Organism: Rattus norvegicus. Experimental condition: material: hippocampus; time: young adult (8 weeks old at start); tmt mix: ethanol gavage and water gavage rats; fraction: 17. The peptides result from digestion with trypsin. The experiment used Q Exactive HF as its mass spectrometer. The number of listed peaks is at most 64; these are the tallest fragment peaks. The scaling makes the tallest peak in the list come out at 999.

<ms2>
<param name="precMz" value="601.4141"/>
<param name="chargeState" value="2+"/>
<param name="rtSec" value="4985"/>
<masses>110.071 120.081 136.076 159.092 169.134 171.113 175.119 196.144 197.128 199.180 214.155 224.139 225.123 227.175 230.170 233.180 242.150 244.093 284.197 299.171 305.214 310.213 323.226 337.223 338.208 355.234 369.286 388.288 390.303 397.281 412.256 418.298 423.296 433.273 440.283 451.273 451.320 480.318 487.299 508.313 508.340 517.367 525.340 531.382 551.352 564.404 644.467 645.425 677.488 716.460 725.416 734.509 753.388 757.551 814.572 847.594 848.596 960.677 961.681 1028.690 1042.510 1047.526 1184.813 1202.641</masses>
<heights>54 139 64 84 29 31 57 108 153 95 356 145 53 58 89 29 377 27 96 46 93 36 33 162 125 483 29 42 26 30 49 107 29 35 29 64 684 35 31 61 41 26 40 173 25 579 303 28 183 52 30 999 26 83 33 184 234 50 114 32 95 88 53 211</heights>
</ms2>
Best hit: QLLIGLLK[TMTpro] 99%
Formula: C51[13C]7H105N11[15N]2O13; Matched intensity: 61%; Backbone bonds with an ion: 6 of 7; From protein: Syndetin (Vps50, F1LSG8); Species: Rattus norvegicus; Precursor neutral mass: 1200.814 Da
Fragment annotation: 171.113 is int. IG, 199.180 is int. LL-CO, 214.155 is a2, 224.139 is b2-H2O, 225.123 is b2-NH3, 227.175 is int. LL, 242.150 is b2, 284.197 is int. LIG, 305.214 is tag ion, 337.223 is b3-H2O, 338.208 is b3-NH3, 355.234 is b3, 397.281 is int. LLIG, 451.320 is y1, 508.313 is b5-NH3, 525.340 is b5, 564.404 is y2, 677.488 is y3, 734.509 is y4, 847.594 is y5, 960.677 is y6